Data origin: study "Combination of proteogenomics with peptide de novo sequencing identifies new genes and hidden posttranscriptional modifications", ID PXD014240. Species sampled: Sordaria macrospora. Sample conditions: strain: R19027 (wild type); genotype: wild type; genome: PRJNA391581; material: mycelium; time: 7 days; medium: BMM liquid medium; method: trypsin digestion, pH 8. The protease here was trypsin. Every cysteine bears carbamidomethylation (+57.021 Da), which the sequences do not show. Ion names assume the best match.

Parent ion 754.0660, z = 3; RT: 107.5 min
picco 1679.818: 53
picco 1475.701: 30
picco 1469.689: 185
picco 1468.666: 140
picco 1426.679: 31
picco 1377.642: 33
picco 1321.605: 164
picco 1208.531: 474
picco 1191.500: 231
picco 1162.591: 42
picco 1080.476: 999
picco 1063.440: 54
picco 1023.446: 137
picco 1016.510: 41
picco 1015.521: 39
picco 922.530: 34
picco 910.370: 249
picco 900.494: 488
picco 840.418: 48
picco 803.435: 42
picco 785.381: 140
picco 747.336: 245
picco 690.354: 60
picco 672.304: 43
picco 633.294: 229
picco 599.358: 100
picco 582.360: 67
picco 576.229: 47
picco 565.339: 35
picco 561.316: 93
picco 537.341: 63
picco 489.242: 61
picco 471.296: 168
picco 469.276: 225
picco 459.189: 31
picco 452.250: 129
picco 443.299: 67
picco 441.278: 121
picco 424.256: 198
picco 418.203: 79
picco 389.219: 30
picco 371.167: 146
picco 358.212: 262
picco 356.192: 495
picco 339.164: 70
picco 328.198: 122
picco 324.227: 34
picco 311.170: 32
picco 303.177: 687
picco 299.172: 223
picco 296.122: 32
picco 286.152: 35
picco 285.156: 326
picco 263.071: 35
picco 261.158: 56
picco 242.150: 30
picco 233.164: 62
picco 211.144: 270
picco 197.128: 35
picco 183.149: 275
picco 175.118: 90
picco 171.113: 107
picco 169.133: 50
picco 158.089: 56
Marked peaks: 158.089 = y1-NH3 | 171.113 = b2 | 175.118 = y1 | 183.149 = int(LP-CO) | 211.144 = int(LP) | 233.164 = int(IF-CO) | 242.150 = int(LQ) | 261.158 = int(IF) | 285.156 = b3 | 286.152 = y2-NH3 | 299.172 = int(INA) | 303.177 = y2 | 324.227 = int(ILP) | 328.198 = a4 | 339.164 = b4-NH3 | 356.192 = b4 | 358.212 = int(PIF) | 389.219 = int(FLQ) | 418.203 = y3 | 441.278 = a5 | 452.250 = b5-NH3 | 469.276 = b5 | 471.296 = int(LPIF) | 489.242 = y4 | 565.339 = b6-NH3 | 582.360 = b6 | 599.358 = int(PIFLQ) | 633.294 = y6 | 747.336 = y7 | 910.370 = y8 | 922.530 = b9-NH3 | 1023.446 = y9 | 1063.440 = y10-NH3 | 1080.476 = y10 | 1191.500 = y11-NH3 | 1208.531 = y11 | 1321.605 = y12
Candidate peptides:
1) GINAILPIFLQGLM[+31.9898]NGSADQR, highly likely, 90%
PTMs: dioxidation on M14 | Monoisotopic mass: 2259.1682 Da | Precursor error: +3.5 ppm | Matched intensity: 76% | Cleavages seen: 16 of 20 | Protein match: eIF-2-alpha kinase activator GCN1 (SMACR_07644, A0A8S8ZWV6) | Organism: Sordaria macrospora | Precursor neutral mass: 2259.176 Da